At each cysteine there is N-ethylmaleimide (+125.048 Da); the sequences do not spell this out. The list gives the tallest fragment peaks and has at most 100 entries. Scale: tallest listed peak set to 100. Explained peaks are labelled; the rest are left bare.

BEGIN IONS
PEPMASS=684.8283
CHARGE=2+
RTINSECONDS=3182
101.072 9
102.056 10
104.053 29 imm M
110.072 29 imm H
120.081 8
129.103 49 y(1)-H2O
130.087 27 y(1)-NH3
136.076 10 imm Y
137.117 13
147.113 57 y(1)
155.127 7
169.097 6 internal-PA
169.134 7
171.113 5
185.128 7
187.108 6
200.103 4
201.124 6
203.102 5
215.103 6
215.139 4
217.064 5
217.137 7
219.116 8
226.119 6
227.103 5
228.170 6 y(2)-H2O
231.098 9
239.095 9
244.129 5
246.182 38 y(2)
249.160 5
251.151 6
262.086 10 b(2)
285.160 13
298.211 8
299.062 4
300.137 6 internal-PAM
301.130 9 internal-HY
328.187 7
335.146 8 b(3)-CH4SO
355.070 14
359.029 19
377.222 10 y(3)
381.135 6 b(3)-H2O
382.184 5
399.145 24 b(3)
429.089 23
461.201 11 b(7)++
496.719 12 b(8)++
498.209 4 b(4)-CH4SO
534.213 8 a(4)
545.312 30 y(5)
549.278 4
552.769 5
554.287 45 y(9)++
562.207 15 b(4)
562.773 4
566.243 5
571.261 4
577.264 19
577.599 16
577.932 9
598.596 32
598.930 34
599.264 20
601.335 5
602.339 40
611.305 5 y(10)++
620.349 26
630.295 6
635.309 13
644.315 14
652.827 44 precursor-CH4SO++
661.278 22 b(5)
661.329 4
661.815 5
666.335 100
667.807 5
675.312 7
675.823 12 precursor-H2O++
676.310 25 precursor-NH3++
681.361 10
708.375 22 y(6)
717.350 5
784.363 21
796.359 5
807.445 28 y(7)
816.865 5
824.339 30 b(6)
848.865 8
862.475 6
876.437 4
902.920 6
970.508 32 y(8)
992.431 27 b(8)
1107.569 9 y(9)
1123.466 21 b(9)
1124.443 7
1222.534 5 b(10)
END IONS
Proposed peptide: M[Oxidation]NHYVYPAMVK
Estimated confidence: near certain, 99%
Monoisotopic mass: 1367.6366 Da
Precursor error: +4.0 ppm
Matched intensity: 51%
Backbone bonds with an ion: 10 of 10
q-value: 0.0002
Protein match: Protein Pixie (pix, Q9VSS1)
Taxon: Drosophila melanogaster
Measured neutral mass: 1367.642 Da

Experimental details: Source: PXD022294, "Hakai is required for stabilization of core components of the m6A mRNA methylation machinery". Sample species: Drosophila melanogaster. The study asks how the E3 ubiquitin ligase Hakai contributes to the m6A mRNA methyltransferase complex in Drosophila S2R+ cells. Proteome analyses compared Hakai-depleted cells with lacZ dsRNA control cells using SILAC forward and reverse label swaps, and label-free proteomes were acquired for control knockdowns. Proteins were subjected to digestion with trypsin. The spectra come from Q Exactive Plus, and fragmentation was by HCD.